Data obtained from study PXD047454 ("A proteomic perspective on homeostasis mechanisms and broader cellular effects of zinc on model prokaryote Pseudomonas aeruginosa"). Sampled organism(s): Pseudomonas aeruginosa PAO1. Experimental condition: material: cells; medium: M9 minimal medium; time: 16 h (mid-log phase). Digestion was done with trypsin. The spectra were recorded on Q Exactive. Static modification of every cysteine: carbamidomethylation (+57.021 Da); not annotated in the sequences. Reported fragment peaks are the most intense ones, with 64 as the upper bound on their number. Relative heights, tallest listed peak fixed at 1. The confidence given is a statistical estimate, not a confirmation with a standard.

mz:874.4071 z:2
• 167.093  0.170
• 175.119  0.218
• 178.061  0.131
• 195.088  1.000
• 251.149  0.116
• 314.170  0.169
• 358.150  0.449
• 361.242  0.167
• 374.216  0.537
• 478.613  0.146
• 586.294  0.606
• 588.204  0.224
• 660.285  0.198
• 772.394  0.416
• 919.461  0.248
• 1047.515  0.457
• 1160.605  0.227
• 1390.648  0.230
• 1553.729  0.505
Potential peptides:
* GHYDDLQFSVPDAQR [high, 99%]
Modifications: none | Theoretical neutral mass: 1746.7962 Da | Error: +2.0 ppm | Share of listed intensity explained: 85% | Species: Pseudomonas aeruginosa | Precursor neutral mass: 1746.800 Da | Residues the ladder does not order: G1-H2, S9-V10, P11-D12, A13-Q14
Marked peaks: 175.12: y(1) | 374.22: y(3) | 586.29: y(5) | 772.39: y(7) | 919.46: y(8) | 1047.52: y(9) | 1160.61: y(10) | 1390.65: y(12) | 1553.73: y(13) | 195.09: b(2) | 358.15: b(3) | 588.20: b(5) | 167.09: a(2)